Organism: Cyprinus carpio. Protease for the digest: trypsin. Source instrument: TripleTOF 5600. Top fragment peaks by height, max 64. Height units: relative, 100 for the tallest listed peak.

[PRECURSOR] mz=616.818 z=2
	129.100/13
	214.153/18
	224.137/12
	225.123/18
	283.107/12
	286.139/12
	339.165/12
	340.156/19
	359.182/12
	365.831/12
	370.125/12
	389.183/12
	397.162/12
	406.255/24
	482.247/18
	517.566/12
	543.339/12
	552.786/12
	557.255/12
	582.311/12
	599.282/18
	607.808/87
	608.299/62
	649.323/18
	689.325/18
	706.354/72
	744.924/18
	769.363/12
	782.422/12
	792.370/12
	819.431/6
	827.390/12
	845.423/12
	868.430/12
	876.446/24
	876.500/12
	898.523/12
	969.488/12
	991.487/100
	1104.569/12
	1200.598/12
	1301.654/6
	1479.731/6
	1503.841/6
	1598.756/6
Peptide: QLDGLGNEKMK, 0.99
Mods: none | Formula: C51H89N15O18S | Intensity explained: 64% | Residues the ladder does not order: N7-E8, K9-K11
Matched peaks: 991.487 = y9; 607.808 = precursor-H2O 2+; 706.354 = y6; 608.299 = precursor-NH3 2+; 876.446 = y8; 406.255 = y3; 340.156 = b3-NH3; 689.325 = y6-NH3; 214.153 = a2; 225.123 = b2-NH3; 649.323 = y5; 224.137 = b2-H2O; 286.139 = internal-LDG; 339.165 = b3-H2O; 389.183 = internal-EKM; 552.786 = y10 2+; 827.390 = b8; 1104.569 = y10; 819.431 = y7